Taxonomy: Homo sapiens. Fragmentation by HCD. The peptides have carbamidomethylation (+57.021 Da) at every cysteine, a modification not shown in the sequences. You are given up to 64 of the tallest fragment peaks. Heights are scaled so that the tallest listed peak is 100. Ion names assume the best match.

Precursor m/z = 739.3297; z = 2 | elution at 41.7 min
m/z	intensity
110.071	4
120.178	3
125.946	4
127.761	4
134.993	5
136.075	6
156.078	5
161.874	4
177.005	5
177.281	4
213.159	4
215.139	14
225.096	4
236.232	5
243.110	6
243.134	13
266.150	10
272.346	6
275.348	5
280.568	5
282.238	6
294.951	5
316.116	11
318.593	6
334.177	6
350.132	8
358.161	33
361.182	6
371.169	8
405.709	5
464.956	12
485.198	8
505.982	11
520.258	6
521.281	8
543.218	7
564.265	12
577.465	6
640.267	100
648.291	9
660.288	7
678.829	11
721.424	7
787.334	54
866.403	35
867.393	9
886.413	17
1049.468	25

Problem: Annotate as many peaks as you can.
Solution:
- 156.078: y1
- 243.110: y2
- 371.169: y4
- 543.218: y6
- 640.267: y7
- 787.334: y8
- 886.413: y9
- 1049.468: y10
- 243.134: b2
- 358.161: b3
- 225.096: y2-H2O
- 215.139: a2
- 316.116: int EDA
- 334.177: int AYV
- 350.132: int DAY
- 485.198: int PGDGAS
- 110.071: H immonium
- 136.075: Y immonium

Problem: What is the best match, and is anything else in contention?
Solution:
1. LEDAYVFPGDGASH - 0.90

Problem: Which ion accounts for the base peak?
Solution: The annotation at m/z 640.267 is y7, which stands for the last 7 residues (PGDGASH), charge 1+.

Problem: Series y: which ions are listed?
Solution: y1, y2, y4, y6, y7, y8, y9 and y10.

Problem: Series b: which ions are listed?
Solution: b2 and b3.

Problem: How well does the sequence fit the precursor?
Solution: The expected m/z is 739.3333, making the error -4.9 ppm.